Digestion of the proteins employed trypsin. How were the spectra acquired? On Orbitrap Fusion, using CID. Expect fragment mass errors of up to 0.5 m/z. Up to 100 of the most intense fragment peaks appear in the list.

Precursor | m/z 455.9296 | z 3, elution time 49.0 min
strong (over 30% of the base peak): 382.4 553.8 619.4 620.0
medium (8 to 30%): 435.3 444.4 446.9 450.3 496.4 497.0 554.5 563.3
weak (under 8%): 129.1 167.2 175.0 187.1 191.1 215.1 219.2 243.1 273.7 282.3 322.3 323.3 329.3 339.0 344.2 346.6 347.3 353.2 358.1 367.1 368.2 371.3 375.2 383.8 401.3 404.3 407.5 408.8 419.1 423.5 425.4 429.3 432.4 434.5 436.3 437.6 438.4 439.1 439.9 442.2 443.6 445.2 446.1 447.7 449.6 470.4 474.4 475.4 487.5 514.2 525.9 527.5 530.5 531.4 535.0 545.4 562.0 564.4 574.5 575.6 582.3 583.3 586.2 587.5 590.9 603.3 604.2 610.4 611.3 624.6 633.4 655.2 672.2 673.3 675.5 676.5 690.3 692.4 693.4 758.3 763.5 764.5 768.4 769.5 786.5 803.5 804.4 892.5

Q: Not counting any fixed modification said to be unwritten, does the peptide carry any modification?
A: None to report.

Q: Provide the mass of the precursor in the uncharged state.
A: Evaluating 3 × (m/z − 1.00728) gives 1364.767 Da.

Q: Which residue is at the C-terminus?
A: Arginine, symbol R.

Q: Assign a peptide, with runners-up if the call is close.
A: KMDVESLKLFR [0.99]

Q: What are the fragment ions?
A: b2-NH3 = 243.1 | y4^2 = 282.3 | y2 = 322.3 | y5^2 = 339.0 | a3 = 347.3 | b3 = 375.2 | y6^2 = 382.4 | y3 = 435.3 | y3 13C = 436.3 | y7^2 = 446.9 | prec-H2O^3 = 450.3 | y8^2 = 496.4 | y9^2 = 553.8 | y4 = 563.3 | y4 13C = 564.4 | b5 = 603.3 | b5 13C = 604.2 | y10^2 = 619.4 | b6-NH3 = 673.3 | y6 = 763.5 | y6 13C = 764.5 | b7 = 803.5 | b7 13C = 804.4

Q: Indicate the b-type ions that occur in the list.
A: b3, b5 and b7.

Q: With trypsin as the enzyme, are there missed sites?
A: Yes; the enzyme missed 2, after K1 and K8.

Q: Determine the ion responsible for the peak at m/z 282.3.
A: m/z 282.3 is identified as y4^2, representing the last 4 residues (KLFR), charge 2+.

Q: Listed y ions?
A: y2, y3, y4, y5, y6, y7, y8, y9 and y10.